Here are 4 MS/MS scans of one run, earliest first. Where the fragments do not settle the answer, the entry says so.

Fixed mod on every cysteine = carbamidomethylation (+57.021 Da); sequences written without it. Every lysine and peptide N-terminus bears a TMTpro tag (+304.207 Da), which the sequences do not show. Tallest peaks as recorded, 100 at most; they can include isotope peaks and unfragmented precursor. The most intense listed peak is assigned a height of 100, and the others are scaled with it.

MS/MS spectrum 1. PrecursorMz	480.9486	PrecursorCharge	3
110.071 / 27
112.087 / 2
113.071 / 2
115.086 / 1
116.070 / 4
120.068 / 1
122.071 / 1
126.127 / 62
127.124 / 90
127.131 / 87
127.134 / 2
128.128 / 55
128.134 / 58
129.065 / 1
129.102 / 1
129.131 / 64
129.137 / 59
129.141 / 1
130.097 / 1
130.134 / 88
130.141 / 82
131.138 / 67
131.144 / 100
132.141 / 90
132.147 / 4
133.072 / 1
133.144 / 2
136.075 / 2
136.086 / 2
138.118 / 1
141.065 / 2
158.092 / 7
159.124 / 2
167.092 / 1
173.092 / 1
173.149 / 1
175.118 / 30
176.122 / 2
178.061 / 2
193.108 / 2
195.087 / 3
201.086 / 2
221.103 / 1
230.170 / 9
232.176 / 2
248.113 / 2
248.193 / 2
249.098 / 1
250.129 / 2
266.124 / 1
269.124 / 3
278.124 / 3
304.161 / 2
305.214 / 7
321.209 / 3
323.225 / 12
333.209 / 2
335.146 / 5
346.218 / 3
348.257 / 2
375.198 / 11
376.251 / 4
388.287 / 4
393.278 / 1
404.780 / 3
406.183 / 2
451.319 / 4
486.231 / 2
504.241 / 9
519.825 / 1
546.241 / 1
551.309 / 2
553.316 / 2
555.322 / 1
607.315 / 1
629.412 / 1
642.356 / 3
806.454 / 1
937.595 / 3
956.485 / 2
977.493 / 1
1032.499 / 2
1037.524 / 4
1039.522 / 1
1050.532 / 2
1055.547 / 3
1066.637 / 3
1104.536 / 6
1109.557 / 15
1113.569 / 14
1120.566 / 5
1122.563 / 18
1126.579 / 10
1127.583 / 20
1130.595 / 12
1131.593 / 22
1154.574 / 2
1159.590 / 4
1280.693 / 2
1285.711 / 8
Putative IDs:
* AKEEAER [0.90]
Assigned peaks:
112.087,imm. R-NH3
126.127,tag reporter
127.124,tag reporter
127.131,tag reporter
127.134,tag reporter
128.128,tag reporter
128.134,tag reporter
129.131,tag reporter
129.137,tag reporter
129.141,tag reporter
130.134,tag reporter
130.141,tag reporter
131.138,tag reporter
131.144,tag reporter
132.141,tag reporter
132.147,tag reporter
133.144,tag reporter
158.092,y1-NH3
175.118,y1
176.122,y1 13C
304.161,y2
305.214,cleaved tag
348.257,a1
375.198,y3
376.251,b1
404.780,b2²⁺
486.231,y4-H2O
504.241,y4
937.595,b3
1066.637,b4

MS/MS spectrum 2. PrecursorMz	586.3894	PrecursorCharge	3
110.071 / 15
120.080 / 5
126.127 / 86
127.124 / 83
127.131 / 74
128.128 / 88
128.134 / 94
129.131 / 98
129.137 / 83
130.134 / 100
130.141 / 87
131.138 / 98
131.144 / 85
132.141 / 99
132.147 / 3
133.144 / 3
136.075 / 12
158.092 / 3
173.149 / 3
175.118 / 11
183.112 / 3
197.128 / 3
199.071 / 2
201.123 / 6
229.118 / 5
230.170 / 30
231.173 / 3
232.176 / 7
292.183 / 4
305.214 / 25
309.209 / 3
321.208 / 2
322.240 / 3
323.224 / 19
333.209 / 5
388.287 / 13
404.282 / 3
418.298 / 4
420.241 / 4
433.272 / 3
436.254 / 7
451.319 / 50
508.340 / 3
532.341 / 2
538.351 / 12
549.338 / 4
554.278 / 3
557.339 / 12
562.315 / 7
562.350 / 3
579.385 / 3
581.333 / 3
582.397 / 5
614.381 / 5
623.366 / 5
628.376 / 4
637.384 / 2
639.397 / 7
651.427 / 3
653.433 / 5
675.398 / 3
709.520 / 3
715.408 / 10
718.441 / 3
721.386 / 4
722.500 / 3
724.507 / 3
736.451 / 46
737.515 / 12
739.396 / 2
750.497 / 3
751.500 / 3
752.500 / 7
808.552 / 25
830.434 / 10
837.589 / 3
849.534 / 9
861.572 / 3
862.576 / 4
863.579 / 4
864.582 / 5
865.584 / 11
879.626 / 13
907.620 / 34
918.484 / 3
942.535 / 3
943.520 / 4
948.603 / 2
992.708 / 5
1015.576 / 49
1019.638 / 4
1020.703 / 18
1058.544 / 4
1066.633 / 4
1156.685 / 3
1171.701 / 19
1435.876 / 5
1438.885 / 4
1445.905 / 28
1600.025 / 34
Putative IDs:
* KAVLPTSK isolated at M+1 [0.99]
Assigned peaks:
126.127,tag reporter
127.124,tag reporter
127.131,tag reporter
128.128,tag reporter
128.134,tag reporter
129.131,tag reporter
129.137,tag reporter
130.134,tag reporter
130.141,tag reporter
131.138,tag reporter
131.144,tag reporter
132.141,tag reporter
132.147,tag reporter
133.144,tag reporter
305.214,cleaved tag
451.319,y1
538.351,y2
639.397,y3
709.520,a1
718.441,y4-H2O
736.451,y4
737.515,b1
808.552,b2
849.534,y5
879.626,a3
907.620,b3
948.603,y6
992.708,a4
1019.638,y7
1020.703,b4

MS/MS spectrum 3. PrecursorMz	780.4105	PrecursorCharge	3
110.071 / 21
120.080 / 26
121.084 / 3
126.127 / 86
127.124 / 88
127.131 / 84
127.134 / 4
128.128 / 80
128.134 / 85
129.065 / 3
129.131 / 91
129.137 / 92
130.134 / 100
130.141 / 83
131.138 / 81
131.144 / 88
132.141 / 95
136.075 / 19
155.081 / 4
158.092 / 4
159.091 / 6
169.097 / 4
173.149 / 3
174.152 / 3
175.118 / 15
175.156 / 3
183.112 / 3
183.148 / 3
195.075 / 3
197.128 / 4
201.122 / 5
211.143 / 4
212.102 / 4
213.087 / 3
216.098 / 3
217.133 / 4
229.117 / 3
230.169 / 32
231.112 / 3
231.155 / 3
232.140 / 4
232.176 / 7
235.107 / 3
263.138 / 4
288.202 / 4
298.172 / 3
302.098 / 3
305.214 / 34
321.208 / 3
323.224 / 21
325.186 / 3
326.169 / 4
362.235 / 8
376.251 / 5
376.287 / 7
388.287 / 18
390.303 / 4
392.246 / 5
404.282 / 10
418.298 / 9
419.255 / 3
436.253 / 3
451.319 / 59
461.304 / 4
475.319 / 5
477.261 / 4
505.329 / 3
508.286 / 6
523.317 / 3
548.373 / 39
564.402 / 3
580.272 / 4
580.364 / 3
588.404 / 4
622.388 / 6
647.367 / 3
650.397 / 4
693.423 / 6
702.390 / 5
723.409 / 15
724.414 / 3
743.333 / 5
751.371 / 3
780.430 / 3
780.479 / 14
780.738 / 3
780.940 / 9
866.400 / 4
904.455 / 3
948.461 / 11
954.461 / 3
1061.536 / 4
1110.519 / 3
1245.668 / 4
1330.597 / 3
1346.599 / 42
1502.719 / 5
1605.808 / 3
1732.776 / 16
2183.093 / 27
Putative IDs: unknown

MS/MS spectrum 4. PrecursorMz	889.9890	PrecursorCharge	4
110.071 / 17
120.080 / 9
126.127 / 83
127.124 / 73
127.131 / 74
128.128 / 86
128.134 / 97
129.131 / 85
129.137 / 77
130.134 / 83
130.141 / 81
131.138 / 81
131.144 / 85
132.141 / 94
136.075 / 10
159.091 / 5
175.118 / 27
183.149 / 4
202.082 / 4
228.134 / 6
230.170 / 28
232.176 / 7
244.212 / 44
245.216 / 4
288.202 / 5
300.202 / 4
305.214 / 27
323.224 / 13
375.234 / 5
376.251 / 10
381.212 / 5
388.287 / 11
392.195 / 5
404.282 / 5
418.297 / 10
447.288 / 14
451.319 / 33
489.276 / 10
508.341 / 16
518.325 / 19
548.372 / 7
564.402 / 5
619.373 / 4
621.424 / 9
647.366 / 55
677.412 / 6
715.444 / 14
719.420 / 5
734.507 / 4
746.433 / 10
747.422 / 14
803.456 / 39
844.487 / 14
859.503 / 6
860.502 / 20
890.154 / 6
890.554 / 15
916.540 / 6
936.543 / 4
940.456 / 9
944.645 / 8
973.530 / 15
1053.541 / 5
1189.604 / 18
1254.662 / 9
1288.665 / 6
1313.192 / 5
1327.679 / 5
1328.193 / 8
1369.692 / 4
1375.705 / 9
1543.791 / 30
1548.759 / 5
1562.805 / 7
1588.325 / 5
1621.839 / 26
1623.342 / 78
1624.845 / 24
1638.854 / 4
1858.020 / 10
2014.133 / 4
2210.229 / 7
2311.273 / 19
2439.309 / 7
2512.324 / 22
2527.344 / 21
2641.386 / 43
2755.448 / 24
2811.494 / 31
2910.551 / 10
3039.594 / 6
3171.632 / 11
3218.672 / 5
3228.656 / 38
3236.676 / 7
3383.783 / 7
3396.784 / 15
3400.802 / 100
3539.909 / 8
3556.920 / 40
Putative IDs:
* AAAEVGINSETIVKPASVSEEELLNSIR, carrying a sodium ion in place of a proton (+21.982 Da) at an undetermined site [0.90]
Assigned peaks:
126.127,tag reporter
127.124,tag reporter
127.131,tag reporter
128.128,tag reporter
128.134,tag reporter
129.131,tag reporter
129.137,tag reporter
130.134,tag reporter
130.141,tag reporter
131.138,tag reporter
131.144,tag reporter
132.141,tag reporter
175.118,y1
288.202,y2
305.214,cleaved tag
375.234,y3
376.251,b1
447.288,b2
489.276,y4
518.325,b3
619.373,a4
647.366,b4
715.444,y6
746.433,b5
803.456,b6
844.487,y7
916.540,b7
973.530,y8
1189.604,y10
1288.665,y11
1369.692,b11
1375.705,y12
1543.791,y14
2014.133,b14
2527.344,y20
2641.386,y21
2811.494,y23
2910.551,y24
3039.594,y25
3556.920,p

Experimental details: Sample source (organism): Mus musculus. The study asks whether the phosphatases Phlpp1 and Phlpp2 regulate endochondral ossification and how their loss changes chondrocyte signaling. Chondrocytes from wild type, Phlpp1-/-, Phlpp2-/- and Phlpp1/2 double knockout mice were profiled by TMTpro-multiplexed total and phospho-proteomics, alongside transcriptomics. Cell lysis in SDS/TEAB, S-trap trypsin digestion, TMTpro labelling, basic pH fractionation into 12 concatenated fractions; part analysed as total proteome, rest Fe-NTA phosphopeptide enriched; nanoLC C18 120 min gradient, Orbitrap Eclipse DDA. Sample details: material: chondrocytes; extract: total protein (unenriched); fraction: 11. Digestion was done with trypsin.